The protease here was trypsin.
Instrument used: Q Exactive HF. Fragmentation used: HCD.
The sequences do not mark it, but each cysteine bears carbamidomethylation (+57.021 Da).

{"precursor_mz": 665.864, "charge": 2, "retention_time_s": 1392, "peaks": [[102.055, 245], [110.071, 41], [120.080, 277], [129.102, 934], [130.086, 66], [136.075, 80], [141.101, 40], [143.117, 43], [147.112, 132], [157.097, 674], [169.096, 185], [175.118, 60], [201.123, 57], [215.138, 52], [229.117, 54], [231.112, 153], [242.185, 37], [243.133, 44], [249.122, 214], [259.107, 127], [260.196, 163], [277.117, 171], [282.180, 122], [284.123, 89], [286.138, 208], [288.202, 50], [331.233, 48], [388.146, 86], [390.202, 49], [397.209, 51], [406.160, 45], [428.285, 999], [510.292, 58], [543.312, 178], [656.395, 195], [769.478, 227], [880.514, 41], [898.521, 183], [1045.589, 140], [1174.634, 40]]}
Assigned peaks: 147.112 y1 | 260.196 y2 | 331.233 y3 | 428.285 y4 | 543.312 y5 | 656.395 y6 | 769.478 y7 | 898.521 y8 | 1045.589 y9 | 1174.634 y10 | 157.097 b2 | 286.138 b3 | 130.086 y1-17 | 242.185 y2-18 | 880.514 y8-18 | 129.102 a2 | 141.101 int PA-28 | 169.096 int PA | 201.123 int VE-28 | 215.138 int EL-28 | 229.117 int VE | 243.133 int EL | 249.122 int EF-28 | 259.107 int EF-18 | 277.117 int EF | 282.180 int PAL | 284.123 int DPA | 388.146 int EFE-18 | 390.202 int FEL | 397.209 int LDPA | 406.160 int EFE | 102.055 immonium E | 120.080 immonium F
Shortlist:
1. GVEFELLDPALK (confident)
Modified residues: none; Chemical formula: C62H99N13O19; Calculated monoisotopic mass: 1329.7180 Da; Intensity explained: 93%; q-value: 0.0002; Order not fixed by the main ion series: G1-V2